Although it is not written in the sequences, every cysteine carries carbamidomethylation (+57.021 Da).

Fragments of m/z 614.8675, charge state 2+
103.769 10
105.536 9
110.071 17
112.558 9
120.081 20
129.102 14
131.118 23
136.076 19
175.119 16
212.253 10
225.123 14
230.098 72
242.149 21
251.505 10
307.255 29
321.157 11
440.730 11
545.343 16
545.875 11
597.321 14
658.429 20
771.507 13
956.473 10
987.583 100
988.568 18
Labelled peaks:
* 175.119 = y1 +R
* 545.343 = y5
* 658.429 = y6 +L
* 771.507 = y7 +I
* 987.583 = y9 +SE
* 242.149 = b2 +LQ
* 225.123 = b2-NH3
Top hit: LQSEILGVITR (99%)
PTMs: none
Elemental formula: C54H97N15O17
Calculated monoisotopic mass: 1227.7187 Da
Precursor error: +1.4 ppm
Matched intensity: 39%
Bond coverage: 5 of 10
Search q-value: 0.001
Order not fixed by the main ion series: L1-Q2, S3-E4, G7-T10

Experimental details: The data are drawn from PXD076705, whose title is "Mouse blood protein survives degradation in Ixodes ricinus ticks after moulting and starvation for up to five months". In terms of species, the sample is from Ixodes ricinus. Experimental condition: material: whole tick protein extract (pooled ticks). The enzyme used for digestion was trypsin. The mass spectrometer used was Q Exactive HF, with HCD as the fragmentation method.